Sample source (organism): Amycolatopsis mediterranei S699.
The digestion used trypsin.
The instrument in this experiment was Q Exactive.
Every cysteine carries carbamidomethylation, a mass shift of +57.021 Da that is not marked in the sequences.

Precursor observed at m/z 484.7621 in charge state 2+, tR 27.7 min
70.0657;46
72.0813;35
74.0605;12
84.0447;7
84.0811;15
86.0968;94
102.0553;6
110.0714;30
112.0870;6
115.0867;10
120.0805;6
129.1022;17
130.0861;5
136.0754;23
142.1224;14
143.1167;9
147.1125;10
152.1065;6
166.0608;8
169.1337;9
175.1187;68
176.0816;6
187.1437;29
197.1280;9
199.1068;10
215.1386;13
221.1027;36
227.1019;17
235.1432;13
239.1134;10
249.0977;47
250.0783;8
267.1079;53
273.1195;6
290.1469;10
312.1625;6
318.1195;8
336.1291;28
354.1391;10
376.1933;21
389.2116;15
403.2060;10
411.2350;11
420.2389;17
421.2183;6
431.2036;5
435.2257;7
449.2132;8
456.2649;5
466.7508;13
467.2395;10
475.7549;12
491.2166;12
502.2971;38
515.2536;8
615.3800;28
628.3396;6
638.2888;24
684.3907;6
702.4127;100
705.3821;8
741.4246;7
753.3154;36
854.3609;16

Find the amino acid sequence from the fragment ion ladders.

With a charge of 2+, the precursor at m/z 484.7621 amounts to 967.510 Da as a neutral molecule.

Beginning at water plus a proton (19.018), read the y ions from the C-terminus:
y1 175.1187: +156.1009 = R
y2 290.1469: +115.0282 = D
y3 389.2116: +99.0647 = V
y4 502.2971: +113.0855 = L/I
y5 615.3800: +113.0829 = L/I
y6 702.4127: +87.0327 = S
Remainder from the last y ion to MH+: 266.10 = perhaps E + H (order unknown)

b series, N-terminal end first, starting from the mass of a proton (1.007):
b2 267.1079: +266.1006 = perhaps E + H (order unknown)
b3 354.1391: +87.0312 = S

So far the sequence reads <266.1006>SLLVDR, with masses in place of the unread parts. L is written for L/I.

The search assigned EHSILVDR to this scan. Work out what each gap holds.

266.1006 = EH (calculated 266.102)
Whole peptide: calculated 967.509 Da, measured 967.510.

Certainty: secure, 99%
Fragment annotation: y6 702.4127; imm(L/I) 86.0968; y1 175.1187; b2 267.1079; b2-H2O 249.0977; y4 502.2971; imm(V) 72.0813; imm(H) 110.0714; y5 615.3800; b3-H2O 336.1291; y7++ 420.2389; y3 389.2116; p-H2O++ 475.7549; y7-H2O++ 411.2350; a2 239.1134; b3 354.1391; y2 290.1469; b4-H2O 449.2132; imm(E-H2O) 84.0447; a1 102.0553; imm(R-NH3) 112.0870; y2-NH3 273.1195
Probably mixed in: LTDFDSNR, charge 2, m/z 484.23; its peaks: b2 215.1386; y3 376.1933; y4 491.2166; y5 638.2888; y6 753.3154; y7 854.3609